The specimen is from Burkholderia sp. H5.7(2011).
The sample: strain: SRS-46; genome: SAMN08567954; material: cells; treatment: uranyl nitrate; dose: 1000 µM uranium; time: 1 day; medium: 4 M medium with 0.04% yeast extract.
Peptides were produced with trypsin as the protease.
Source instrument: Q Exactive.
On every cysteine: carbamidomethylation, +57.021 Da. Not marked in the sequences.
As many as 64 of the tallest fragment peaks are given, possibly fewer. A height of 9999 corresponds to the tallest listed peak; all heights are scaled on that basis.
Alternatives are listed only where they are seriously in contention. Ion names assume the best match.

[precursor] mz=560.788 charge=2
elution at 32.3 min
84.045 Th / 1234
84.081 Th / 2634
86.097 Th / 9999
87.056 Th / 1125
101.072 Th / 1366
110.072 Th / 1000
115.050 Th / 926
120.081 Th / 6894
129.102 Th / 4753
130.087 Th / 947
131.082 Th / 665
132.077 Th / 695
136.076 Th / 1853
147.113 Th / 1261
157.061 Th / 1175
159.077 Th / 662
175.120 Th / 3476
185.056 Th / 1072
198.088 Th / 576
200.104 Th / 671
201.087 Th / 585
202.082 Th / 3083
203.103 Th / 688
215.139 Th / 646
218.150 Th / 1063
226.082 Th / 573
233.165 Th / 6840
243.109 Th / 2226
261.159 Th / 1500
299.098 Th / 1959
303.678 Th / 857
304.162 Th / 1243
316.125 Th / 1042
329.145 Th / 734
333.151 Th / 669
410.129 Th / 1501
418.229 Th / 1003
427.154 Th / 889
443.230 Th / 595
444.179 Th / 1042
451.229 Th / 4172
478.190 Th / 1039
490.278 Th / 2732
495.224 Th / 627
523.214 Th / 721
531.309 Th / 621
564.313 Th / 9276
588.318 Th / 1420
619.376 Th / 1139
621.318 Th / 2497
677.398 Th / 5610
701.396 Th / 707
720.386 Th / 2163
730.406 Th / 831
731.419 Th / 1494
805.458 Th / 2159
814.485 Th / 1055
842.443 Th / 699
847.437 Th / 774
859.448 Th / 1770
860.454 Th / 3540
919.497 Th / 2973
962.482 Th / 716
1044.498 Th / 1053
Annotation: 175.120 (y1) | 304.162 (y2) | 451.229 (y3) | 564.313 (y4) | 677.398 (y5) | 805.458 (y6) | 919.497 (y7) | 202.082 (b2) | 316.125 (b3) | 444.179 (b4) | 185.056 (b2-NH3) | 299.098 (b3-NH3) | 427.154 (b4-NH3) | 233.165 (internal-LF-CO) | 243.109 (internal-NQ) | 261.159 (internal-LF) | 84.045 (immonium E-H2O) | 86.097 (immonium L/I) | 87.056 (immonium N) | 101.072 (immonium Q) | 120.081 (immonium F)
Suggested sequence: SNNQILFER
Est. probability: 99%
Mods: none; Explained intensity: 57%; Backbone bonds with an ion: 7 of 8; Neutral mass: 1119.561 Da; Order not fixed by the main ion series: S1-N2